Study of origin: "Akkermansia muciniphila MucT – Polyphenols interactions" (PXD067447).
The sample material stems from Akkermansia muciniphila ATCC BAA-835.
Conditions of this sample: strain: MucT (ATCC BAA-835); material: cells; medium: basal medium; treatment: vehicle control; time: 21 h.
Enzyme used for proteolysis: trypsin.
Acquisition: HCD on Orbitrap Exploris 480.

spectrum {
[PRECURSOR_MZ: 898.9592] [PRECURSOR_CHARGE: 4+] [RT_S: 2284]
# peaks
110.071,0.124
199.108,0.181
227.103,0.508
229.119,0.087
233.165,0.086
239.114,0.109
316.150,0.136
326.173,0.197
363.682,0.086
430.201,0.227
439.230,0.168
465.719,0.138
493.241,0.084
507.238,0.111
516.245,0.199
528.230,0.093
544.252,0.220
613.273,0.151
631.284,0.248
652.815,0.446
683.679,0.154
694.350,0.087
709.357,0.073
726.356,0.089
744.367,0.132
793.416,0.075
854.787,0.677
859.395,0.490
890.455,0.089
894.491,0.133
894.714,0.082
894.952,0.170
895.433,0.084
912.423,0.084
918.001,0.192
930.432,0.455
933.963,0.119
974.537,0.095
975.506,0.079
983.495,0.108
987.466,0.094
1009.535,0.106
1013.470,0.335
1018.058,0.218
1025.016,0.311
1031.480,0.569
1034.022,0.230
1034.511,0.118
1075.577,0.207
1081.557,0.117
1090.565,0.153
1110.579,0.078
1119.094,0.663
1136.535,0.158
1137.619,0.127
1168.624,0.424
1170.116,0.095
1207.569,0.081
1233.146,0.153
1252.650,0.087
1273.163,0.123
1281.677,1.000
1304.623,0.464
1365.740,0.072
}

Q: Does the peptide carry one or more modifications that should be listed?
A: No reportable modification.

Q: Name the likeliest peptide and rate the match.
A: {"HTSFASLDATPEVSDSINIEILDKDLKVDTYR": "high, 99%"}

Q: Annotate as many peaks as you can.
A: {"110.071": "imm(H)", "199.108": "internal TP", "227.103": "internal PE", "229.119": "internal LD", "239.114": "b2", "316.150": "b6^2", "326.173": "internal PEV", "363.682": "b7-H2O^2", "430.201": "b8^2", "439.230": "y3", "465.719": "b9^2", "507.238": "b10-H2O^2", "516.245": "b10^2", "528.230": "internal PEVSD", "544.252": "b5", "613.273": "b6-H2O", "631.284": "b6", "726.356": "b7-H2O", "744.367": "b7", "854.787": "y22^3", "859.395": "b8", "912.423": "b9-H2O", "918.001": "y15^2", "930.432": "b9", "974.537": "y16^2", "1009.535": "y8", "1013.470": "b10-H2O", "1018.058": "y17^2", "1031.480": "b10", "1075.577": "y18^2", "1110.579": "y19-NH3^2", "1119.094": "y19^2", "1137.619": "y9", "1168.624": "y20^2", "1233.146": "y21^2", "1252.650": "y10", "1273.163": "y22-NH3^2", "1281.677": "y22^2", "1365.740": "y11"}

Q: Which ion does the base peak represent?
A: Peak at m/z 1281.677, assigned y22^2: the last 22 residues (PEVSDSINIEILDKDLKVDTYR), charge 2+.

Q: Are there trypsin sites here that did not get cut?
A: Cleavage was missed after K24 and K27, for a total of 2.

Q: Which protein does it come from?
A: Peptide chain release factor 2 (prfB, B2UMD9), residues 174 to 205.